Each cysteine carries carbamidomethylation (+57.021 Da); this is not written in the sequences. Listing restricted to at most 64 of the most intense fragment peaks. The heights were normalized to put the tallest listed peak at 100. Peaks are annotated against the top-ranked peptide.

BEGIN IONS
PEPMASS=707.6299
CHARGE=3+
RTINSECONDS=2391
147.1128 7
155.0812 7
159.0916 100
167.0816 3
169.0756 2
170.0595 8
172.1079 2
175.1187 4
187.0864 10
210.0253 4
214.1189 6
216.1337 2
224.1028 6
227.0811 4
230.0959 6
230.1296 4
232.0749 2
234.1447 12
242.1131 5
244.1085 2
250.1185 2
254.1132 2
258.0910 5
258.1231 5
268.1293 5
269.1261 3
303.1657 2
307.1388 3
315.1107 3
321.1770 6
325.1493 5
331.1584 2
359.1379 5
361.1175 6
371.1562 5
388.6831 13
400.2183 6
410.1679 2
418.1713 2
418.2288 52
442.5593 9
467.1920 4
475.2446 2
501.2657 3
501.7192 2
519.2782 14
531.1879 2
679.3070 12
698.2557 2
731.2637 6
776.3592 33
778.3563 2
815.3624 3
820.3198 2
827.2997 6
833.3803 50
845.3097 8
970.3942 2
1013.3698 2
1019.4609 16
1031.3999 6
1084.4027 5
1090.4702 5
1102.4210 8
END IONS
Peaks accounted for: y_1 +K 147.1128 | y_2 +S 234.1447 | y_3 +S 321.1770 | y_4 +P 418.2288 | y_5 +T 519.2782 | y_6 +C 679.3070 | y_7 +P 776.3592 | y_7^2 388.6831 | y_8 +G 833.3803 | y_9 +W 1019.4609 | b_4 269.1261 | b_9 845.3097 | b_11 +WA 1102.4210 | y_2-H2O 216.1337 | y_3-H2O 303.1657 | y_4-H2O 400.2183 | y_5-H2O 501.2657 | y_9-NH3^2 501.7192 | b_6-H2O 467.1920 | b_8-H2O 698.2557 | b_9-H2O 827.2997 | b_10-H2O 1013.3698 | internal GP 155.0812 | internal PGS-H2O 224.1028 | internal PC-CO 230.0959 | internal WA-CO 230.1296 | internal CA 232.0749 | internal PGS 242.1131 | internal WG 244.1085 | internal PC 258.0910 | internal WA 258.1231 | internal GPC 315.1107 | internal PCT 359.1379 | internal ECA 361.1175 | internal PGSE 371.1562 | internal PGSEC 531.1879 | W immonium 159.0916
Candidate: GGPGSECAEWAWGPCTPSSK (99%)
Modifications: only the fixed ones; Theoretical neutral mass: 2119.8728 Da; Precursor mass error: -2.3 ppm; Bond coverage: 11 of 19; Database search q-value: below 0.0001; Protein's organism: Homo sapiens; Residues the ladder does not order: G1-G4, S5-E9, W10-A11

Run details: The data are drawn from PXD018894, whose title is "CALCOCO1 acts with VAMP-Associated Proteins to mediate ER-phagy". Sample: Homo sapiens. Conditions of this sample: strain: Flp-In T-REx HEK293; material: cell lysate; genotype: stable expression of EGFP-CALCOCO1; treatment: bait: EGFP-CALCOCO1; extract: GFP immunoprecipitate. Protein cleavage by trypsin. MS2 spectra: HCD, acquired on Q Exactive.